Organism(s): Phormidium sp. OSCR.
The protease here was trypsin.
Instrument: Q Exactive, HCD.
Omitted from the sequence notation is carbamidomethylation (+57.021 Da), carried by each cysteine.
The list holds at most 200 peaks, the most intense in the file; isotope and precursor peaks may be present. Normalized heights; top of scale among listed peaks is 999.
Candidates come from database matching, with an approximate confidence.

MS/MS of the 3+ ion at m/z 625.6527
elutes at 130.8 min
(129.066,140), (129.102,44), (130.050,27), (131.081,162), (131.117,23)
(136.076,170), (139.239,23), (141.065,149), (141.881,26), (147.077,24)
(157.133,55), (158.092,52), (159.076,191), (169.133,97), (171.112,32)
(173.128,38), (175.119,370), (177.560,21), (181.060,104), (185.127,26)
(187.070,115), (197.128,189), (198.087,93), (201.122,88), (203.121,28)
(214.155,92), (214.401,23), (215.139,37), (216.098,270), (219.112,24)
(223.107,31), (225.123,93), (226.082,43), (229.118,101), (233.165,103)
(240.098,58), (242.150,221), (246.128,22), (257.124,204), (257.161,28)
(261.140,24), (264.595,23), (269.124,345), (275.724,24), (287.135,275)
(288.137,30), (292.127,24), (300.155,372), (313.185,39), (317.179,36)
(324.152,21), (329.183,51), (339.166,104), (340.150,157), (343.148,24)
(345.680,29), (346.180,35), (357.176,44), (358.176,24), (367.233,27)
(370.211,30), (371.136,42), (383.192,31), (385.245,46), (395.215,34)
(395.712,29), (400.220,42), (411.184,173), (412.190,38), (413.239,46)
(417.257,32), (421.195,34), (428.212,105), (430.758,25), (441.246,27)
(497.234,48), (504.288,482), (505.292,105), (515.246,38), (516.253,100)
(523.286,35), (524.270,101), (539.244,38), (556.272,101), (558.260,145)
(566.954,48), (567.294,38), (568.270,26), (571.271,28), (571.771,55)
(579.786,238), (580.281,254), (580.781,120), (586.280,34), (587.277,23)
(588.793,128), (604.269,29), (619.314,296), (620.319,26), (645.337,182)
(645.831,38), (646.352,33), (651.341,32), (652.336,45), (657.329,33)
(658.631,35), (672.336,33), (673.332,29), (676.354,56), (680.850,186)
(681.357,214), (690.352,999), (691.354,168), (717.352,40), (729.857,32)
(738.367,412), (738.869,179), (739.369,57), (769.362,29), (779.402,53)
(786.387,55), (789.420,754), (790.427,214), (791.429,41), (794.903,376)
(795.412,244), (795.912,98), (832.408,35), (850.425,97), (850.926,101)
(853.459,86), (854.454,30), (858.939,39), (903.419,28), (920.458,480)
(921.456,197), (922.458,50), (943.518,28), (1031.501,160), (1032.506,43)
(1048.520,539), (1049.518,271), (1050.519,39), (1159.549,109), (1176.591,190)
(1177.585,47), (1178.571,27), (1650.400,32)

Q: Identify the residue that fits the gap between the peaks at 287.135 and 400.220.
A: Gap of 113.085 observed, consistent with residue mass 113.084 for leucine or isoleucine (L/I).

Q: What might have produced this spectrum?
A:
#1 ASQLDALQQMVADSNKR, 99%

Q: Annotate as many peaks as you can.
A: y_1 +R 175.119, y_3 +NK 417.257, y_4 +S 504.288, y_5 +D 619.314, y_6 +A 690.352, y_6²⁺ 345.680, y_7 +V 789.420, y_7²⁺ 395.215, y_8 +M 920.458, y_9 +Q 1048.520, y_10²⁺ +Q 588.793, y_11²⁺ +L 645.337, y_12²⁺ +A 680.850, y_13²⁺ +D 738.367, y_14²⁺ +L 794.903, y_15²⁺ +Q 858.939, b_2 +AS 159.076, b_3 +Q 287.135, b_4 +L 400.220, b_5 +D 515.246, b_6 +A 586.280, y_1-NH3 158.092, y_6-H2O 672.336, y_9-NH3 1031.501, y_9-NH3²⁺ 516.253, y_10-NH3 1159.549, y_10-H2O²⁺ 579.786, y_10-NH3²⁺ 580.281, y_13-NH3²⁺ 729.857, y_15-NH3²⁺ 850.425, b_2-H2O 141.065, b_3-H2O 269.124, b_4-NH3 383.192, b_5-H2O 497.234, b_6-H2O 568.270, b_7-H2O 681.357, a_2 131.081, int AL-CO 157.133, int VA 171.112, int AL 185.127, int DA 187.070, int SQ-H2O 198.087, int LD-CO 201.122, int QL-CO 214.155, int SQ 216.098, int LD 229.118, int QL 242.150, int QQ 257.124, int LDA 300.155, int ALQ 313.185, int SQL 329.183, int QLD 357.176, int LQQ 370.211, int LDAL 413.239, int QLDA 428.212, int ALQQ 441.246, b_3+i 288.137, y_4+i 505.292, y_10-NH3²⁺+i 580.781, y_5+i 620.319, y_6+i 691.354, y_13²⁺+i 738.869, y_13²⁺+2i 739.369, y_7+i 790.427, y_7+2i 791.429, y_15-NH3²⁺+i 850.926, y_8+i 921.456, y_8+2i 922.458, y_9-NH3+i 1032.506, y_9+i 1049.518, y_9+2i 1050.519